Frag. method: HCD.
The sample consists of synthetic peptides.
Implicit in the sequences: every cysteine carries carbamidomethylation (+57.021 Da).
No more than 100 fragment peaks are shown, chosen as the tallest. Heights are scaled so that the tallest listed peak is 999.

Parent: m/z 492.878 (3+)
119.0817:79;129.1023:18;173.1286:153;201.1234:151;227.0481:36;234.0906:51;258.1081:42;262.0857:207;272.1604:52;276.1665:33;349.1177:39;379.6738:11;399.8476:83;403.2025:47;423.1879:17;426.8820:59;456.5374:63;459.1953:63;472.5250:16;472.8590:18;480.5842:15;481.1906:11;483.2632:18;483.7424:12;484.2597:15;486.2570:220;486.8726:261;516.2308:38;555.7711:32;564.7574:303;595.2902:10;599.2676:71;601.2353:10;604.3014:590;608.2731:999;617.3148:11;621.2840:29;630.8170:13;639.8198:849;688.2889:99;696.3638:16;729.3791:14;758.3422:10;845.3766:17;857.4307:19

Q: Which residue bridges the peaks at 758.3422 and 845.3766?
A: It works out to 87.0344, which fits serine (S) (residue mass 87.0320).

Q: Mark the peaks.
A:
  234.0906 a(2)
  262.0857 b(2)
  276.1665 y(2)
  349.1177 b(3)
  379.6738 y(6)++
  423.1879 y(7)++
  459.1953 y(11)+++
  486.8726 parent-H2O+++
  516.2308 y(8)++
  564.7574 y(9)++
  599.2676 y(10)-H2O++
  601.2353 b(10)++
  608.2731 y(10)++
  621.2840 y(5)
  688.2889 y(11)++
  758.3422 y(6)
  845.3766 y(7)

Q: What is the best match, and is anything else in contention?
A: {"TCSPWSHSEETR": "99%"}